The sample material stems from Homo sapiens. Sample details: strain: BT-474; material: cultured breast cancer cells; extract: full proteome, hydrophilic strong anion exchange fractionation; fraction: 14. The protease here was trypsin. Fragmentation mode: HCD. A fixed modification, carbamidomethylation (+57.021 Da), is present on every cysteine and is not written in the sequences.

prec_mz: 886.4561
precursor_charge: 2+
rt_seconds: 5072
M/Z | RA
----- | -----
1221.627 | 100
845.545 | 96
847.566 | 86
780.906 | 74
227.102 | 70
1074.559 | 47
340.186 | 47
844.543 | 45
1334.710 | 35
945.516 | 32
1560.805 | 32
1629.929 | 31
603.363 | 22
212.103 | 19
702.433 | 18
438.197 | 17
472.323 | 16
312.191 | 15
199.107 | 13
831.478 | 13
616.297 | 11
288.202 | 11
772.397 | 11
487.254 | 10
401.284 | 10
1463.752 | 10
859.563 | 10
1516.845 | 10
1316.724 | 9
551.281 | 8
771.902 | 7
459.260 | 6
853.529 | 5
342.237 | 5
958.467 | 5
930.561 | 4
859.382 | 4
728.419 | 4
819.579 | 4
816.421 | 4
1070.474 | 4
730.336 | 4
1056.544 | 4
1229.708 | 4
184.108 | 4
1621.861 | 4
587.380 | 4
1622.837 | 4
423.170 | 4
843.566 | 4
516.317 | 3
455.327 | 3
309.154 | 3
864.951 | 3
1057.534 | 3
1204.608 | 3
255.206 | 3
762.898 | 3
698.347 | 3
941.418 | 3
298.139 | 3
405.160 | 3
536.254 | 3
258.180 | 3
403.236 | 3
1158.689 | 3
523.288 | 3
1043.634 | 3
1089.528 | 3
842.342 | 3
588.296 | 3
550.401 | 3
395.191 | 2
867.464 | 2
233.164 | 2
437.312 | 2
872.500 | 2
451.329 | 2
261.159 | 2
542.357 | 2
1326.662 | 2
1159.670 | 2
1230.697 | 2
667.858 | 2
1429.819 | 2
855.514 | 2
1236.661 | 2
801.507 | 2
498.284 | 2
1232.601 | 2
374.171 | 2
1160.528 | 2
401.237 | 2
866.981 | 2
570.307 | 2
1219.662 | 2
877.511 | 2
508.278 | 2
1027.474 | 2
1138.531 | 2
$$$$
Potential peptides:
1) [Carbamyl]-PAPEIFENEVMALLR | 99%
PTMs: carbamylation on the N-terminus | Formula: C79H126N20O24S | Mass error: +0.1 ppm | Matched intensity: 60% | Protein's organism: Homo sapiens | Observed mass: 1770.898 Da | Order not fixed by the main ion series: L14-R15
Annotated peaks:
* 184.108 = a2
* 199.107 = internal PE-CO
* 212.103 = b2
* 227.102 = internal PE
* 233.164 = internal IF-CO
* 261.159 = internal IF
* 288.202 = y2
* 298.139 = internal APE
* 309.154 = b3
* 340.186 = internal PEI
* 401.284 = y3
* 438.197 = b4
* 472.323 = y4
* 487.254 = internal PEIF
* 523.288 = a5
* 551.281 = b5
* 603.363 = y5
* 616.297 = internal PEIFE
* 667.858 = y11(2+)
* 698.347 = b6
* 702.433 = y6
* 730.336 = internal PEIFEN
* 771.902 = y13-H2O(2+)
* 772.397 = y13-NH3(2+)
* 780.906 = y13(2+)
* 816.421 = y14(2+)
* 831.478 = y7
* 945.516 = y8
* 1056.544 = y9-H2O
* 1057.534 = y9-NH3
* 1070.474 = b9
* 1074.559 = y9
* 1204.608 = y10-NH3
* 1221.627 = y10
* 1334.710 = y11
* 1463.752 = y12
* 1560.805 = y13